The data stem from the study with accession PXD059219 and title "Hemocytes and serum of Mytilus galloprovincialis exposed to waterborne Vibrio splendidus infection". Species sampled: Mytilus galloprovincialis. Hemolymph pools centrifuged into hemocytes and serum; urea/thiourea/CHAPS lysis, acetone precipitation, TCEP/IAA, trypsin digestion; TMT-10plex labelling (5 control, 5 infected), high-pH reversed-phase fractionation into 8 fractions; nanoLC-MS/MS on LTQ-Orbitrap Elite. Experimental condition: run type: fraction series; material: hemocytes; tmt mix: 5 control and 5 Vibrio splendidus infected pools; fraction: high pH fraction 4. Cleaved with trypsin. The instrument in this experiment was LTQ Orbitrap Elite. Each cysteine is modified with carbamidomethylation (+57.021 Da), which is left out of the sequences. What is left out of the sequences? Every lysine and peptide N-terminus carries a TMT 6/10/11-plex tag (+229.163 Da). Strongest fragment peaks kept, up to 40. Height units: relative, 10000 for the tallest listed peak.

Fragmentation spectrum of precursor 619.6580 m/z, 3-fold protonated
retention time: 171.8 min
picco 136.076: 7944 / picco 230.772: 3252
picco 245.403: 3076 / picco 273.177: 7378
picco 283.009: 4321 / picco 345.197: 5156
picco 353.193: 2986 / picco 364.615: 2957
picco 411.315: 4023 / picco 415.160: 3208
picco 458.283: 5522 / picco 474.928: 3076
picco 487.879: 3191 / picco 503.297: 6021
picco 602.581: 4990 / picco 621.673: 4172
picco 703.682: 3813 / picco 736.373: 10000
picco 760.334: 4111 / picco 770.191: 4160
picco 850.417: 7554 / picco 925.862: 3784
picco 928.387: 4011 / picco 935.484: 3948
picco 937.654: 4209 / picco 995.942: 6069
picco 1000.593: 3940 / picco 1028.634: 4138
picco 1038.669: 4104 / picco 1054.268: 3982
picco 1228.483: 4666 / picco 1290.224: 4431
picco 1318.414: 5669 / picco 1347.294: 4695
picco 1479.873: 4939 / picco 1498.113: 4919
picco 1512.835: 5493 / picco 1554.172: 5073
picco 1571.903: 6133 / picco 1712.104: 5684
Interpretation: DIYDNVEYLASLGR
Reliability: 0.90
Could also be: -
Theoretical neutral mass: 1855.9519 Da | Bonds covered: 5 of 13 | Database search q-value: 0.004 | Source protein: Flotillin (MGAL_10B055719, A0A8B6CV11) | Residues: 156-169 | Protein's organism: Mytilus galloprovincialis | Precursor neutral mass: 1855.952 Da | Residues the ladder does not order: Y3-D4, V6-L9, A10-R14
Fragment matches: [(136.08, "Imm-Y"), (345.20, "b1"), (458.28, "b2"), (503.30, "y5"), (736.37, "b4"), (850.42, "b5")]